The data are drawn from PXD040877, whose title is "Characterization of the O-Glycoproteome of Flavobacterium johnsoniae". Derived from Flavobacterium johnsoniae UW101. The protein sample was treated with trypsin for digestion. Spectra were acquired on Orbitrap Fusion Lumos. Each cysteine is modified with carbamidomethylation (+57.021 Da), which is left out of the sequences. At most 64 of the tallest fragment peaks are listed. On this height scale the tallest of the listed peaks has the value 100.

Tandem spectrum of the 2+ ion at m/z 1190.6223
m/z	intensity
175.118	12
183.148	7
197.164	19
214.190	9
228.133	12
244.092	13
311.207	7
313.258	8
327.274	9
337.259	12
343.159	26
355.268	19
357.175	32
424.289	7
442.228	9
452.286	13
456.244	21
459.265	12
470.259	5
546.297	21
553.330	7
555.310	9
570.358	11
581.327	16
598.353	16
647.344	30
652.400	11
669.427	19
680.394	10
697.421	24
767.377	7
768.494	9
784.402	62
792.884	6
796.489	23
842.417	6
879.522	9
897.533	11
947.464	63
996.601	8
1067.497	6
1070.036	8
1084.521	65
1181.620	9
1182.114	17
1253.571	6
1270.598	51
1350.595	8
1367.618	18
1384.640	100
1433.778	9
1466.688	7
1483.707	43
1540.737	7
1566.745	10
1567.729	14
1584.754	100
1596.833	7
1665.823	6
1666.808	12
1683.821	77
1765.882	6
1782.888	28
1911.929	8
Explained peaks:
mz,ion
175.118,y1
459.265,y4
546.297,y5
647.344,y6
784.402,y7
947.464,y8
1084.521,y9
1270.598,y10
1384.640,y11
1483.707,y12
1584.754,y13
792.884,y13++
1683.821,y14
842.417,y14++
1782.888,y15
1911.929,y16
1070.036,y18++
355.268,b3
598.353,b5
697.421,b6
796.489,b7
897.533,b8
996.601,b9
1433.778,b12
1596.833,b13
767.377,y7-NH3
1067.497,y9-NH3
1253.571,y10-NH3
1367.618,y11-NH3
1466.688,y12-NH3
1566.745,y13-H2O
1567.729,y13-NH3
1665.823,y14-H2O
1666.808,y14-NH3
1765.882,y15-NH3
337.259,b3-H2O
452.286,b4-NH3
581.327,b5-NH3
680.394,b6-NH3
879.522,b8-H2O
214.190,a2
327.274,a3
570.358,a5
669.427,a6
768.494,a7
1181.620,precursor-H2O++
1182.114,precursor-NH3++
228.133,internal-IN
244.092,internal-NE
343.159,internal-NEV
357.175,internal-INE
442.228,internal-NEVV
456.244,internal-INEV
470.259,internal-IINE
Peptide call: KIINEVVTVNWHYHTSGLNR
Confidence: very high, 99%
Elemental formula: C107H166N32O30; Calculated monoisotopic mass: 2379.2448 Da; Error: -6.2 ppm; Matched intensity: 93%; Bond coverage: 16 of 19; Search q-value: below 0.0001; From protein: Response regulator receiver protein (Fjoh_2317, A5FHH6); Organism: Flavobacterium johnsoniae; Neutral mass: 2379.230 Da